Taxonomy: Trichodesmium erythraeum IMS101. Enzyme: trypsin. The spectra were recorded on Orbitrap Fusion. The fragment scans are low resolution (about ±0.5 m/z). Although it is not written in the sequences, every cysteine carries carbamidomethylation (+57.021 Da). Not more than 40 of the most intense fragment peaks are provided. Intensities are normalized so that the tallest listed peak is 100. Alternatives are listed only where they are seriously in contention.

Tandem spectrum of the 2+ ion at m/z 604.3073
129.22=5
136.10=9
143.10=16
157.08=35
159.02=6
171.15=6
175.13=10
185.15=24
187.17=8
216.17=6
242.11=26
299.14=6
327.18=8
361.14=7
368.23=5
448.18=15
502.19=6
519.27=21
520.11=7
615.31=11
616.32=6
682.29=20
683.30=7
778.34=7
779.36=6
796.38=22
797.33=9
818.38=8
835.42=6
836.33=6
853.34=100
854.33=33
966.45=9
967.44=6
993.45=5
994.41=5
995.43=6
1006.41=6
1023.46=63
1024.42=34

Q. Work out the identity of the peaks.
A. imm Y = 136.10 | a2 = 157.08 | y1 = 175.13 | b2 = 185.15 | b3 = 242.11 | a4 = 327.18 | y3 = 361.14 | y4 = 448.18 | y5-NH3 = 502.19 | y5 = 519.27 | y5 iso1 = 520.11 | y6 = 682.29 | y6 iso1 = 683.30 | y7-H2O = 778.34 | y7 = 796.38 | y7 iso1 = 797.33 | y8-H2O = 835.42 | y8-NH3 = 836.33 | y8 = 853.34 | y8 iso1 = 854.33 | y9 = 966.45 | y9 iso1 = 967.44 | y10-NH3 = 1006.41 | y10 = 1023.46 | y10 iso1 = 1024.42

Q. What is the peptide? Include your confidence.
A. AIGIGNYASGER - 0.99

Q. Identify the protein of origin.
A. AhpC/TSA antioxidant enzyme (Tery_4161, Q10X57), residues 69 to 80.